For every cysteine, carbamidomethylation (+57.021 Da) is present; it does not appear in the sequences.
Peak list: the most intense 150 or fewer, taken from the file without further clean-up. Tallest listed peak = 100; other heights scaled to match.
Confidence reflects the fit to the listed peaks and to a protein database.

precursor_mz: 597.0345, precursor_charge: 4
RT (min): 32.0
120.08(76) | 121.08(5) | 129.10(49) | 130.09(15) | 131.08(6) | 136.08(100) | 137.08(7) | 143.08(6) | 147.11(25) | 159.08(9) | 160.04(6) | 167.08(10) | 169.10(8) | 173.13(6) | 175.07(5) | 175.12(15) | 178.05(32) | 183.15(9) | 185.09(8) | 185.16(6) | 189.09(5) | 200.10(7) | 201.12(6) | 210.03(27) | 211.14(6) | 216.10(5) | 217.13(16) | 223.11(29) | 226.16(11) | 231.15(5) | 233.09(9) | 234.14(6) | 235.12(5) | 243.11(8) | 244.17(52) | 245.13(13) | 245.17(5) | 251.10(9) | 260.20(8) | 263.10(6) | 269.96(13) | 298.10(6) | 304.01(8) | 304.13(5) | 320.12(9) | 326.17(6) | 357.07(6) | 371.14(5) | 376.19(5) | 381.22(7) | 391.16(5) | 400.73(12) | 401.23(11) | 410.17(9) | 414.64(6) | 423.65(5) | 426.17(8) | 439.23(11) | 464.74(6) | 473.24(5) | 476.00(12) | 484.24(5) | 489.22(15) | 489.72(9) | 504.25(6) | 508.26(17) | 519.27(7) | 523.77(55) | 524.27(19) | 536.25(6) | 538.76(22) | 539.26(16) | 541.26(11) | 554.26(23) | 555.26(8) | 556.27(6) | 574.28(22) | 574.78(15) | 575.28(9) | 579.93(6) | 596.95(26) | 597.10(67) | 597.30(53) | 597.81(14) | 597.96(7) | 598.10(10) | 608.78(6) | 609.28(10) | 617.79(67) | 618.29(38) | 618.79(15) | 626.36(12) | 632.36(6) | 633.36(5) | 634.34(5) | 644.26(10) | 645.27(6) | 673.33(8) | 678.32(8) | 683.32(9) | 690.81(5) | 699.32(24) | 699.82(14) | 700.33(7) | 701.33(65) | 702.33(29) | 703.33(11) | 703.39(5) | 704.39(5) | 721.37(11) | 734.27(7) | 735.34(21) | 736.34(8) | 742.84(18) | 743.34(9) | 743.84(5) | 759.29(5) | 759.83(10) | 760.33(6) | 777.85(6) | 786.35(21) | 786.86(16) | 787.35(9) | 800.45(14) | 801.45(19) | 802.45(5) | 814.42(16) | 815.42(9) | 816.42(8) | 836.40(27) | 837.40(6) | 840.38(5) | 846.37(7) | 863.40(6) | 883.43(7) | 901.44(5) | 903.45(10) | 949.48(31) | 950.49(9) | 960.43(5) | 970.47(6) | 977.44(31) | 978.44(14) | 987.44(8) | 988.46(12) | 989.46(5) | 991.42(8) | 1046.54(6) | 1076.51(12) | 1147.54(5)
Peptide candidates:
1. KYFDFLSSYSAVNQGHCHPK (99%)
Precursor error: +3.4 ppm
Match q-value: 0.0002
Protein: Ornithine aminotransferase, mitochondrial (OAT, P04181)
Residues: 77-96
Precursor neutral mass: 2384.109 Da
Annotation: y1 = 147.11 | y2 = 244.17 | y3 = 381.22 | y4 = 541.26 | y5 = 678.32 | y6 = 735.34 | y7 = 863.40 | y8 = 977.44 | y8^2+ = 489.22 | y9 = 1076.51 | y9^2+ = 538.76 | y10 = 1147.54 | y10^2+ = 574.28 | y11^2+ = 617.79 | y12^2+ = 699.32 | y13^2+ = 742.84 | y14^2+ = 786.35 | b3 = 439.23 | b4 = 554.26 | b5 = 701.33 | b6 = 814.42 | b7 = 901.44 | y1-H2O = 129.10 | y1-NH3 = 130.09 | y2-H2O = 226.16 | y7-NH3 = 846.37 | y11-H2O^2+ = 608.78 | y11-NH3^2+ = 609.28 | y12-NH3^2+ = 690.81 | y14-NH3^2+ = 777.85 | b4-H2O = 536.25 | b5-H2O = 683.32 | b7-H2O = 883.43 | b8-H2O = 970.47 | a5 = 673.33 | internal SA-CO = 131.08 | internal SA = 159.08 | internal LS-CO = 173.13 | internal SS = 175.07 | internal LS = 201.12 | internal SY-CO = 223.11 | internal SY-H2O = 233.09 | internal HP = 235.12 | internal NQ = 243.11 | internal SY = 251.10 | internal FD = 263.10 | internal HC = 298.10 | internal DFL = 376.19 | internal FDF = 410.17 | internal YFD = 426.17 | imm F = 120.08 | imm Y = 136.08 | imm F isotope = 121.08 | imm Y isotope = 137.08 | y2 isotope = 245.17 | y8^2+ isotope = 489.72 | y9^2+ isotope = 539.26 | b4 isotope = 555.26 | b4 2nd isotope = 556.27 | y10^2+ isotope = 574.78 | y10^2+ 2nd isotope = 575.28 | y11^2+ isotope = 618.29 | y11^2+ 2nd isotope = 618.79 | y12^2+ isotope = 699.82 | y12^2+ 2nd isotope = 700.33 | b5 isotope = 702.33 | b5 2nd isotope = 703.33 | y6 isotope = 736.34 | y13^2+ isotope = 743.34 | y13^2+ 2nd isotope = 743.84 | y14^2+ isotope = 786.86 | y14^2+ 2nd isotope = 787.35 | b6 isotope = 815.42 | b6 2nd isotope = 816.42 | y8 isotope = 978.44
Probably mixed in: FPLDSTGSELK (2+, m/z 597.31): b2 = 245.13 | y2 = 260.20 | b4 = 473.24 | y6 = 634.34 | y7 = 721.37 | y8 = 836.40 | y9 = 949.48 | y10 = 1046.54

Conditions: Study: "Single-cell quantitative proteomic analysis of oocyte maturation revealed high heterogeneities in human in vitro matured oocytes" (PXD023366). Species sampled: Homo sapiens. The sample: material: oocyte (single cell); time: metaphase II; treatment: in vitro maturation. The protease here was trypsin. Fragmentation was carried out by HCD, with Q Exactive HF as the instrument.